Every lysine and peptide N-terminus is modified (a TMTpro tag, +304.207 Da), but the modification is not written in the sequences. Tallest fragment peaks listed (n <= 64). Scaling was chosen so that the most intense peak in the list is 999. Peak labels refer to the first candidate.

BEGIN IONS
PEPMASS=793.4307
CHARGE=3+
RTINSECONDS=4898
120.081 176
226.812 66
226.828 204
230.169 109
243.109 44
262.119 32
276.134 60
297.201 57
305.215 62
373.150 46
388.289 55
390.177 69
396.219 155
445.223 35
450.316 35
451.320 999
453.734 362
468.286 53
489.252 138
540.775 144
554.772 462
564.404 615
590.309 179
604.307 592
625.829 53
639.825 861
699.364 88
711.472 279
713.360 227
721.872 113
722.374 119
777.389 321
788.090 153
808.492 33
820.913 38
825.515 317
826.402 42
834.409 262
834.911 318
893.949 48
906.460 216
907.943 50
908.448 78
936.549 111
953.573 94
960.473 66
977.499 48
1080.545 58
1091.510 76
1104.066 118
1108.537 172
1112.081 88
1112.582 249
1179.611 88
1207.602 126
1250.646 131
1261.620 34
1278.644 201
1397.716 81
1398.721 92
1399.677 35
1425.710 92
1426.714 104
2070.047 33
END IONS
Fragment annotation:
- y_1 +K, 451.320
- y_2 +I, 564.404
- y_3 +F, 711.472
- y_4 +N, 825.515
- y_5 +Q, 953.573
- b_4^2+, 396.219
- b_5 +D, 906.460
- b_5^2+, 453.734
- b_6 +A, 977.499
- b_6^2+, 489.252
- b_7 +M, 1108.537
- b_7^2+, 554.772
- b_8 +V, 1207.602
- b_8^2+, 604.307
- b_9 +A, 1278.644
- b_9^2+, 639.825
- b_10 +F, 1425.710
- b_10^2+, 713.360
- b_11^2+ +Q, 777.389
- b_12^2+ +N, 834.409
- b_13^2+ +F, 907.943
- y_4-NH3, 808.492
- y_5-NH3, 936.549
- b_5-NH3^2+, 445.223
- b_6-NH3, 960.473
- b_7-NH3, 1091.510
- b_9-NH3, 1261.620
- a_7, 1080.545
- a_8, 1179.611
- a_9, 1250.646
- a_10, 1397.716
- QN internal, 243.109
- NF internal, 262.119
- FQ internal, 276.134
- FQN internal, 390.177
- immonium F, 120.081
- cleaved tag, 305.215
- b_12^2+ iso1, 834.911
- b_13^2+ iso1, 908.448
- a_10 iso1, 1398.721
- b_10 iso1, 1426.714
Plausible peptides:
1) SRQDDAMVAFQNFIK, confident
Elemental formula: C93[13C]14H170N24[15N]4O30S | Calculated mass: 2377.2709 Da | Error: -0.3 ppm | Bond coverage: 11 of 14 | Residues the ladder does not order: S1-D4

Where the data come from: Proteolysis was carried out with trypsin. Instrument of acquisition: Orbitrap Fusion Lumos.